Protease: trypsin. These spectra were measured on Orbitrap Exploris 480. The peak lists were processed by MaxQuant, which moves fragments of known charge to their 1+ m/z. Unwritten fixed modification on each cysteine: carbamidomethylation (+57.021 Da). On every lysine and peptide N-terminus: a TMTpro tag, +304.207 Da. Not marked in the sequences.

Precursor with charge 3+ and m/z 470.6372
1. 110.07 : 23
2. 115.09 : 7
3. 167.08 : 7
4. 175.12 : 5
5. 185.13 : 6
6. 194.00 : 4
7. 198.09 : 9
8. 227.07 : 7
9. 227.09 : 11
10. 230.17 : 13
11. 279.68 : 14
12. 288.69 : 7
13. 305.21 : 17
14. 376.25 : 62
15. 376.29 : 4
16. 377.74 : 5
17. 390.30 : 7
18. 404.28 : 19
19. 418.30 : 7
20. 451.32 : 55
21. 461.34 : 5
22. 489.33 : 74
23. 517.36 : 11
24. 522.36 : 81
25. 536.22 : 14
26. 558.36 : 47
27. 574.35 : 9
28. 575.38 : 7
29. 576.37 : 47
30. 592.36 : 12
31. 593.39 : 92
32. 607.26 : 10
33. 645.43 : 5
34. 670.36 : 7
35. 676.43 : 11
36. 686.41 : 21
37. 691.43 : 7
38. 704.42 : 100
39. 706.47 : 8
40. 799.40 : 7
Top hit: ALSQIAAK
Certainty: very high, 99%
Alternative assignments: n/a
Modifications: only the fixed ones
Elemental formula: C51[13C]14H114N12[15N]4O17
Calculated mass: 1408.8899 Da
Precursor error: -0.1 ppm
Bond coverage: 7 of 7
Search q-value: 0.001
Residues whose order the peaks leave open: none
Fragment matches: 451.32 y1 | 522.36 y2 | 593.39 y3 | 706.47 y4 | 376.25 b1 | 489.33 b2 | 576.37 b3 | 704.42 b4 | 575.38 y3-H2O | 288.69 y3-NH3++ | 558.36 b3-H2O | 686.41 b4-H2O | 461.34 a2 | 676.43 a4 | 185.13 int(IA) | 305.21 tag ion